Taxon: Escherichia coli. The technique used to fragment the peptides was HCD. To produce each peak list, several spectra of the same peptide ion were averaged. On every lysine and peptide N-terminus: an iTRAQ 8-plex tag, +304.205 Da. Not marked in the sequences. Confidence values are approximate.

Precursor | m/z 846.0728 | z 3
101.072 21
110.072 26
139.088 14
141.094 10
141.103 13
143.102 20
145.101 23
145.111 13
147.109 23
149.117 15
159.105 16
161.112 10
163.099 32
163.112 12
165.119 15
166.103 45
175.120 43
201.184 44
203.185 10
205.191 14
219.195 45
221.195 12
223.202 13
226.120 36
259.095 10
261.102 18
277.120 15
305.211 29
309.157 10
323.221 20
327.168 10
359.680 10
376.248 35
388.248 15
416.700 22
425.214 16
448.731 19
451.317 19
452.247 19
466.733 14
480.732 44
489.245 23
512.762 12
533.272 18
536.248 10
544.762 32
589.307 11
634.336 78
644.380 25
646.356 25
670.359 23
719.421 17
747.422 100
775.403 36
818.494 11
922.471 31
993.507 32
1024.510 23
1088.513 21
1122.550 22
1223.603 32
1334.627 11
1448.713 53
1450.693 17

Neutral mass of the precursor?
That works out to 2535.197 Da: (m/z − 1.00728) × 3.

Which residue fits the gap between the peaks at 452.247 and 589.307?
Here the gap is 137.060, a match for histidine (H) with its residue mass of 137.059.

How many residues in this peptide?
Its length is 19 residues.

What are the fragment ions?
175.120 (y1 +R) | 533.272 (y5) | 646.356 (y6 +L) | 775.403 (y7 +E) | 922.471 (y8 +F) | 993.507 (y9 +A) | 1122.550 (y10 +E) | 1223.603 (y11 +T) | 1448.713 (y13 +PQ) | 452.247 (b1 +M(+15.99)) | 589.307 (b2 +H) | 359.680 (b3^2 +E) | 416.700 (b4^2 +N) | 480.732 (b5^2 +Q) | 1088.513 (b6 +Q) | 544.762 (b6^2) | 1334.627 (y12-17) | 1024.510 (b6-64) | 536.248 (b6-17^2) | 309.157 (internal PQT-18) | 327.168 (internal PQT) | 101.072 (imm Q) | 110.072 (imm H) | 305.211 (whole tag)

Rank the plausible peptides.
M(+15.99)HENQQPQTEAFELSAAER
ID confidence: 99%

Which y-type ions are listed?
y1, y5, y6, y7, y8, y9, y10, y11 and y13.